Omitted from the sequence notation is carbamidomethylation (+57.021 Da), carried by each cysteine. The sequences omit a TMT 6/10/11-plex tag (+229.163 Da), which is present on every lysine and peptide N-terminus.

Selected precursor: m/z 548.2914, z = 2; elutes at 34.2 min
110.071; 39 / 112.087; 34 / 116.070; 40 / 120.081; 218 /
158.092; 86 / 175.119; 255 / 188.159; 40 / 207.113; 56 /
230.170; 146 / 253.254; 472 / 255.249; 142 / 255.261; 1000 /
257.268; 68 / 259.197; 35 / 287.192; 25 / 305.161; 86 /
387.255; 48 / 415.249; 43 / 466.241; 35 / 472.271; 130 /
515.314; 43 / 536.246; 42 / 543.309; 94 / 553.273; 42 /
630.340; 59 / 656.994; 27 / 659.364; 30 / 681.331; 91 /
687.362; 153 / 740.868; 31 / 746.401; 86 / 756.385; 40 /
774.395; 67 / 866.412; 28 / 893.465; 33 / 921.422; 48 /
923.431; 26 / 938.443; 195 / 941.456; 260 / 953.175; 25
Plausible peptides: {"GQGASGSFR": "99%"}
Modified residues: only the fixed ones
Formula: C43[13C]4H75N14[15N]O15
Calculated mass: 1094.5672 Da
Cleavages seen: 8 of 8
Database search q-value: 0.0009
Protein match: Histone H1/5 (MGAL_10B007301, A0A8B6ETA9)
Protein positions: 117-125
Organism: Mytilus galloprovincialis
Precursor neutral mass: 1094.568 Da
Annotation:
m/z 175.119: y1
m/z 120.081: imm F
m/z 687.362: b6
m/z 230.170: intact tag
m/z 472.271: b3
m/z 543.309: b4
m/z 681.331: y7
m/z 158.092: y1-NH3
m/z 746.401: a7
m/z 305.161: y2-NH3
m/z 774.395: b7
m/z 630.340: b5
m/z 387.255: a2
m/z 515.314: a4
m/z 415.249: b2
m/z 536.246: y5-NH3
m/z 553.273: y5
m/z 756.385: b7-H2O
m/z 259.197: a1
m/z 466.241: y4
m/z 112.087: imm R-NH3
m/z 659.364: a6
m/z 287.192: b1

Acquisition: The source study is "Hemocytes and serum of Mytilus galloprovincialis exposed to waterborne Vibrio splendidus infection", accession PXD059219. Sample: Mytilus galloprovincialis. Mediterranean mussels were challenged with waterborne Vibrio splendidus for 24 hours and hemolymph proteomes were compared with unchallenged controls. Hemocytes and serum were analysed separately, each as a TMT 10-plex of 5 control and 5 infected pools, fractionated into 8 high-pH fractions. Recorded for this sample: run type: fraction series; material: hemocytes; tmt mix: 5 control and 5 Vibrio splendidus infected pools; fraction: high pH fraction 4. The sample was digested using trypsin. Which instrument? LTQ Orbitrap Elite.